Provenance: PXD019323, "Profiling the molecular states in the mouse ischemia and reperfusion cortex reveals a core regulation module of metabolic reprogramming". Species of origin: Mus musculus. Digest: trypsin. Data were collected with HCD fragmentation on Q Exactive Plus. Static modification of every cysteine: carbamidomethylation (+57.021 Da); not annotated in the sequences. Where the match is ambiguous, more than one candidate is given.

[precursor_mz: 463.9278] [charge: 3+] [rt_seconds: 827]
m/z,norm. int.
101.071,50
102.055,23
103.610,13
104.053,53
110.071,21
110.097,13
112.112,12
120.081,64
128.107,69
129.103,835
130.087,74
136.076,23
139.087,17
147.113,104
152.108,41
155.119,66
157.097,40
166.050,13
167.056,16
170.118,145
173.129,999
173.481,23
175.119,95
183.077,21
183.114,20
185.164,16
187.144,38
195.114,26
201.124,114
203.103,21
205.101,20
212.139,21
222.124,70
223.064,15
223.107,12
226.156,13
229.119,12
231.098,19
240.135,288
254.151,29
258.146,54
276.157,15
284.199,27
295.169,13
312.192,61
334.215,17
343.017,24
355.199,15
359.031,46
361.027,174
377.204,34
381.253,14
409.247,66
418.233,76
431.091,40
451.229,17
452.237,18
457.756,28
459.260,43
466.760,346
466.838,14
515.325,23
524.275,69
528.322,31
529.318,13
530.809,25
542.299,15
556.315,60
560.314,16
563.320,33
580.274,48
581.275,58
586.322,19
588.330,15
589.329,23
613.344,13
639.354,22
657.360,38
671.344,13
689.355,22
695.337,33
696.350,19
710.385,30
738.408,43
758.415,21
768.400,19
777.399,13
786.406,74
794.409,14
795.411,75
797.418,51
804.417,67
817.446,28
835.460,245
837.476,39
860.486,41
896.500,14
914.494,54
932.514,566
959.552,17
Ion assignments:
ion	m/z
immonium E	102.055
immonium F	120.081
y1-H2O	129.103
y1-NH3	130.087
y1	147.113
a2	173.129
b2-H2O	183.114
PP internal	195.114
b2	201.124
TE-CO internal	203.103
KP internal	226.156
VE internal	229.119
TE internal	231.098
y2-H2O	258.146
y2	276.157
PK[hydroxyisobutyryl]-CO internal	284.199
PK[hydroxyisobutyryl] internal	312.192
EKP internal	355.199
y3	377.204
PPK[hydroxyisobutyryl] internal	409.247
y6 2+	418.233
y7-H2O 2+	457.756
PK[hydroxyisobutyryl]F internal	459.260
y7 2+	466.760
y4	524.275
y8 2+	530.809
PPK[hydroxyisobutyryl]F internal	556.315
PK[hydroxyisobutyryl]FT internal	560.314
y9-H2O 2+	586.322
PPK[hydroxyisobutyryl]FT internal	657.360
PK[hydroxyisobutyryl]FTE internal	689.355
y5	738.408
PPK[hydroxyisobutyryl]FTE internal	786.406
y6-H2O	817.446
y6	835.460
y7-H2O	914.494
y7	932.514
Candidate: TVEKPPK[hydroxyisobutyryl]FTEK
Certainty: 0.90
Lower-ranked matches: nothing close
Mods: hydroxyisobutyrylation on K7 | Formula: C64H104N14O20 | Calculated monoisotopic mass: 1388.7551 Da | Precursor mass error: +4.6 ppm | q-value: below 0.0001